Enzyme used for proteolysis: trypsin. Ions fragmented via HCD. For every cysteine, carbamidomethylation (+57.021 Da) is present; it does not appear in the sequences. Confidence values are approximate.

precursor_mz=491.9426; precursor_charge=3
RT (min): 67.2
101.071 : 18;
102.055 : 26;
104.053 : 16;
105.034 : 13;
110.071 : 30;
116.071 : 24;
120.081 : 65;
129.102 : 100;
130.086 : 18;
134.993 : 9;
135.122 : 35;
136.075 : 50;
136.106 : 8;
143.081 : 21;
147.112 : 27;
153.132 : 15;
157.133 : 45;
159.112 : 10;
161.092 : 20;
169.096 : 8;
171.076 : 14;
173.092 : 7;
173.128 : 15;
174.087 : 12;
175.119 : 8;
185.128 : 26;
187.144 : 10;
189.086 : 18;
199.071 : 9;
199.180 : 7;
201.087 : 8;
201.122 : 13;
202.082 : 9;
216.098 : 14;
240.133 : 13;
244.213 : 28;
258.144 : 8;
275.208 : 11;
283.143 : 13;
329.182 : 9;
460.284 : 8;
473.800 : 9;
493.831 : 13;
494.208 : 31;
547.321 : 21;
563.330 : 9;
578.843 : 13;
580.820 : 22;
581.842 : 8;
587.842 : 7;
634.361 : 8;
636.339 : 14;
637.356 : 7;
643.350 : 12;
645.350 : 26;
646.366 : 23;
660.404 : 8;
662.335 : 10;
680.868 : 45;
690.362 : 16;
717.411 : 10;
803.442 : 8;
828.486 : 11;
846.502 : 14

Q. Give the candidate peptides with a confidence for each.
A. LAESVEKAIEEKK
Match confidence: 99%

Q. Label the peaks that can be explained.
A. 102.055 immonium E, 129.102 y1-H2O, 130.086 y1-NH3, 147.112 y1, 157.133 a2, 185.128 b2, 258.144 y4-H2O++, 275.208 y2, 329.182 internal EKA, 636.339 y11-H2O++, 645.350 y11++, 680.868 y12++, 717.411 y6, 828.486 y7-NH3

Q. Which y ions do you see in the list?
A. y1, y2, y6, y11 and y12.